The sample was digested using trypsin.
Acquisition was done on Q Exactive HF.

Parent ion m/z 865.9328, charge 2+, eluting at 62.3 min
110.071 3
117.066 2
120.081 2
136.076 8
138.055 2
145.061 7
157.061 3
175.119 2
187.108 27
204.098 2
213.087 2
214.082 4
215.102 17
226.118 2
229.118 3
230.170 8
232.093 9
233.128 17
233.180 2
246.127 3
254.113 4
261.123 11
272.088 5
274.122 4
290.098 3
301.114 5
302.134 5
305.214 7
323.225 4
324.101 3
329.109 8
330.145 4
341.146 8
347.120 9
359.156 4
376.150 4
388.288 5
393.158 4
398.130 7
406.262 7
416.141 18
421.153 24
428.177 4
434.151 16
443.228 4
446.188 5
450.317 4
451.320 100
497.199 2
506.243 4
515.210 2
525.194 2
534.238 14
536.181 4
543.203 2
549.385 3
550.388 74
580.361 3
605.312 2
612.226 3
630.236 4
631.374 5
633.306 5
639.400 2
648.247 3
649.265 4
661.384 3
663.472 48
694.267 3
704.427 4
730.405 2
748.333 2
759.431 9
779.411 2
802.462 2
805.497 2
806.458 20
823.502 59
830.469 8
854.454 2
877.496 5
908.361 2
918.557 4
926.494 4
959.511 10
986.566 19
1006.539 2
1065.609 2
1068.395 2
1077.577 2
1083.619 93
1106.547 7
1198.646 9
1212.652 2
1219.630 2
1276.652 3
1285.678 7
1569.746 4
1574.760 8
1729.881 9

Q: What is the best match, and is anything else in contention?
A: DVSGSSDPYC(cam)LVK(tmtpro) (confidence 99%)

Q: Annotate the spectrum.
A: {"451.320": "y1", "550.388": "y2", "663.472": "y3", "823.502": "y4", "986.566": "y5", "1083.619": "y6", "1198.646": "y7", "1285.678": "y8", "215.102": "b2", "302.134": "b3", "359.156": "b4", "446.188": "b5", "648.247": "b7", "908.361": "b9", "1068.395": "b10", "805.497": "y4-H2O", "341.146": "b4-H2O", "428.177": "b5-H2O", "515.210": "b6-H2O", "630.236": "b7-H2O", "187.108": "a2", "117.066": "internal SG-CO", "145.061": "internal SG", "213.087": "internal DP", "214.082": "internal SGS-H2O", "232.093": "internal SGS", "233.128": "internal PY-CO", "246.127": "internal C(cam)L-CO", "261.123": "internal PY", "272.088": "internal SSD-H2O", "274.122": "internal C(cam)L", "290.098": "internal SSD", "324.101": "internal YC(cam)", "347.120": "internal GSSD", "376.150": "internal DPY", "421.153": "internal PYC(cam)", "534.238": "internal PYC(cam)L", "536.181": "internal DPYC(cam)", "633.306": "internal PYC(cam)LV", "136.076": "immonium Y", "305.214": "intact tag"}

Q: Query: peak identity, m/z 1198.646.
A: The ion at m/z 1198.646 is y7, corresponding to the last 7 residues (DPYCLVK), charge 1+.